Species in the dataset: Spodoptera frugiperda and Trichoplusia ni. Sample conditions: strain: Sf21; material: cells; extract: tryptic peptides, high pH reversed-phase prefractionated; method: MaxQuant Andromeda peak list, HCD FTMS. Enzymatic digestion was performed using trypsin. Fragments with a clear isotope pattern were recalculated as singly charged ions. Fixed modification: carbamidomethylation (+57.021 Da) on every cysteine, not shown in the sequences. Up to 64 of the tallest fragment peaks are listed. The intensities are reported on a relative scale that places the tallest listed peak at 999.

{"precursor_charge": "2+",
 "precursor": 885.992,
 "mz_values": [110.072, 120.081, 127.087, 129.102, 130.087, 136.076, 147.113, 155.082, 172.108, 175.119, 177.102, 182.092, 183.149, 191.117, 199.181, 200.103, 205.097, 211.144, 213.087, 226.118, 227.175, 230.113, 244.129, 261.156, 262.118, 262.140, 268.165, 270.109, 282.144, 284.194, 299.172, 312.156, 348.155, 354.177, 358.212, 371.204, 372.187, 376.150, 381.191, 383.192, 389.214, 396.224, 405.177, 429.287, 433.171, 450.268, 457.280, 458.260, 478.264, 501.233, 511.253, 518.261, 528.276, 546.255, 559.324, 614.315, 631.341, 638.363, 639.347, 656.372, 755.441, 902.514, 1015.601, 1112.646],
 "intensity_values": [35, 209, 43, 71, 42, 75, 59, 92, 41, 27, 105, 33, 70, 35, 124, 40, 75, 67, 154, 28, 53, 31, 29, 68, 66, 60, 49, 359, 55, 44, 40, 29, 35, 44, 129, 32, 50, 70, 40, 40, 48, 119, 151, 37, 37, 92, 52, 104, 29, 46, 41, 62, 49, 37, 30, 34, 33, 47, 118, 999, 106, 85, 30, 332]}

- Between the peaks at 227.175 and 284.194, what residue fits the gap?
  Observed difference: 57.019. Matching residue: glycine (G). Residue mass: 57.021.

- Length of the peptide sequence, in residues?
  The peptide has 16 residues.

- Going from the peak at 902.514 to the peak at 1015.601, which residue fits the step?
  With a residue mass of 113.084, leucine or isoleucine (L/I) matches the gap of 113.087.

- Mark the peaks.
  147.11 → y1 +K
261.16 → y2 +N
389.21 → y3 +Q
559.32 → y5 +GL
656.37 → y6 +P
755.44 → y7 +V
902.51 → y8 +F
1015.60 → y9 +I
1112.65 → y10 +P
638.36 → y11²⁺ +Y
227.18 → b2 +LL
284.19 → b3 +G
129.10 → y1-H2O
130.09 → y1-NH3
244.13 → y2-NH3
371.20 → y3-H2O
372.19 → y3-NH3
639.35 → y6-NH3
478.26 → b5-H2O
199.18 → a2
127.09 → int(GP-CO)
155.08 → int(GP)
183.15 → int(PI-CO)
211.14 → int(PI)
213.09 → int(PD)
268.17 → int(LGP)
270.11 → int(GPD)
299.17 → int(GLQ)
358.21 → int(PIF)
376.15 → int(PDY)
383.19 → int(LGPD)
396.22 → int(PGLQ)
433.17 → int(GPDY)
457.28 → int(PIFV)
120.08 → F immonium
136.08 → Y immonium

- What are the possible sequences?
  LLGPDYPIFVPGLQNK (very high, 99%)

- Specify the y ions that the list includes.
  y1, y2, y3, y5, y6, y7, y8, y9, y10 and y11.

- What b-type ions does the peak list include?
  b2 and b3.